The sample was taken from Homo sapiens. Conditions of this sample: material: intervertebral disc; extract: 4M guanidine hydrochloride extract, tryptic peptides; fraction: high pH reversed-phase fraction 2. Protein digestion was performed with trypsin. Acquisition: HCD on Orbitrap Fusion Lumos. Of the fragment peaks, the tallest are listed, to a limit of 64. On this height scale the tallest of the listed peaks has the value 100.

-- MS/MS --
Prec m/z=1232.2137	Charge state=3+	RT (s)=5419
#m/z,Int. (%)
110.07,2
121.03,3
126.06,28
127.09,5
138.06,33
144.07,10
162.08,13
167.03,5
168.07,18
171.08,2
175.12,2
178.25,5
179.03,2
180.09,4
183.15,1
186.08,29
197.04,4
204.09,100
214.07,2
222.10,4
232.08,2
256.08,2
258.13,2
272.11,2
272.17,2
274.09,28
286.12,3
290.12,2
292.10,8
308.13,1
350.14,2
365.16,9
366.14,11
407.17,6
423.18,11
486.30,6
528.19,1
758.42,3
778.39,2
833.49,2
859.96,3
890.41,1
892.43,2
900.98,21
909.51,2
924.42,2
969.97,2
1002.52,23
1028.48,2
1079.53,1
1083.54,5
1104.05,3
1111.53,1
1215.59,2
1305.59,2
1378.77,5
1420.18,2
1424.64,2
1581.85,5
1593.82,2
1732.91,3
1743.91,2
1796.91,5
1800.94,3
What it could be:
1. M[Oxidation]IENGSLSFLPTLR with an N-glycan of about 2101 Da, composition not settled (probable, 90%)
Explained peaks: 138.06 -> ox HexNAc fragment; 144.07 -> ox HexNAc fragment; 168.07 -> ox HexNAc-2H2O; 175.12 -> y1; 186.08 -> ox HexNAc-H2O; 204.09 -> ox HexNAc; 274.09 -> ox NeuAc-H2O; 292.10 -> ox NeuAc; 366.14 -> ox HexHexNAc; 486.30 -> y4; 528.19 -> ox Hex2HexNAc; 833.49 -> y7; 1593.82 -> Y0; 1796.91 -> Y1